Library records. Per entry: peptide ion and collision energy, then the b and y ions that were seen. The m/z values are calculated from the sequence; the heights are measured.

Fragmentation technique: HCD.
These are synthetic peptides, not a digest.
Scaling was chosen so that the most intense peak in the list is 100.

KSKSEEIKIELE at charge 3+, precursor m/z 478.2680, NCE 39
148.060 | 100 y1; 216.134 | 20 b2; 261.145 | 17 y2; 344.229 | 6 b3; 345.177 | 2 b6++; 401.719 | 4 b7++; 465.766 | 6 b8++; 522.308 | 7 b9++;
560.304 | 4 b5; 586.830 | 6 b10++; 631.366 | 5 y5; 689.346 | 14 b6; 744.450 | 2 y6; 802.430 | 28 b7; 930.525 | 6 b8

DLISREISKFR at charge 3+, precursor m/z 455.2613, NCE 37
175.119 | 16 y1; 229.118 | 10 b2; 322.187 | 6 y2; 450.282 | 6 y3; 468.275 | 3 y7++; 511.791 | 56 y8++; 537.314 | 15 y4; 568.333 | 100 y9++;
624.875 | 3 y10++; 650.398 | 5 y5; 714.378 | 3 b6; 779.441 | 7 y6

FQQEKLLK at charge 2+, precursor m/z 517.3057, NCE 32
147.113 | 44 y1; 260.197 | 21 y2; 276.134 | 59 b2; 373.281 | 13 y3; 379.742 | 2 y6++; 387.711 | 2 b6++; 404.193 | 8 b3; 443.771 | 19 y7++;
501.376 | 17 y4; 533.235 | 6 b4; 630.419 | 25 y5; 661.330 | 5 b5; 758.477 | 100 y6; 774.414 | 24 b6; 886.536 | 10 y7; 887.499 | 17 b7

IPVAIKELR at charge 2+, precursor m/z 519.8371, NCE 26
175.119 | 1 y1; 211.144 | 8 b2; 288.203 | 11 y2; 310.213 | 4 b3; 365.235 | 3 y6++; 381.250 | 6 b4; 414.769 | 5 y7++; 417.246 | 3 y3;
463.295 | 100 y8++; 494.334 | 2 b5; 545.341 | 7 y4; 658.425 | 7 y5; 729.462 | 16 y6; 751.471 | 6 b7; 828.530 | 16 y7; 925.583 | 7 y8

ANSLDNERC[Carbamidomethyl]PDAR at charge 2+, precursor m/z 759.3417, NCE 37
175.119 | 15 y1; 186.087 | 7 b2; 246.156 | 100 y2; 273.119 | 6 b3; 361.183 | 3 y3; 458.236 | 7 y4; 509.230 | 12 y8++; 618.266 | 5 y5;
900.417 | 3 b8; 1272.527 | 44 b11